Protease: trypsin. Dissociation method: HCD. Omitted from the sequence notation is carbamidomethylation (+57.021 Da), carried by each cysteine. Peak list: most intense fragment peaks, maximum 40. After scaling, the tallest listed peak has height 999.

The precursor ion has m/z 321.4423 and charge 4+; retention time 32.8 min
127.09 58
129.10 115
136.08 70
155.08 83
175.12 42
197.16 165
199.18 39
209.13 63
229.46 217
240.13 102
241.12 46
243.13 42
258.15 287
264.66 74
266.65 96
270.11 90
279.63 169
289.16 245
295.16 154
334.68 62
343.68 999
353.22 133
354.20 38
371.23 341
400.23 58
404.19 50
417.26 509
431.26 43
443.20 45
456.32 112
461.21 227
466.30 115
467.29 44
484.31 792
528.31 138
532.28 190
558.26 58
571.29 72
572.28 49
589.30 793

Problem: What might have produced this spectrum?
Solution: KELLLPGN[+0.9840]NRK
Assignment confidence: very high

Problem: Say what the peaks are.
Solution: 417.26: y3 | 209.13: y3^2 | 532.28: y4 | 266.65: y4^2 | 589.30: y5 | 295.16: y5^2 | 343.68: y6^2 | 229.46: y6^3 | 400.23: y7^2 | 258.15: b2 | 371.23: b3 | 484.31: b4 | 129.10: y1-H2O | 572.28: y5-NH3 | 240.13: b2-H2O | 241.12: b2-NH3 | 353.22: b3-H2O | 354.20: b3-NH3 | 466.30: b4-H2O | 456.32: a4 | 127.09: internal-PG-CO | 155.08: internal-PG | 243.13: internal-EL | 270.11: internal-PGN[+0.9840] | 443.20: internal-GN[+0.9840]NR

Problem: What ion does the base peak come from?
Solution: Identity of m/z 343.68: y6^2 - the last 6 residues (PGNNRK), charge 2+.

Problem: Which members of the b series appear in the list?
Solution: b2, b3 and b4.

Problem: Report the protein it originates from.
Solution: Intercellular adhesion molecule 1 (ICAM1, P05362), residues 67 to 77.

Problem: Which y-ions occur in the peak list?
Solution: y3, y4, y5, y6 and y7.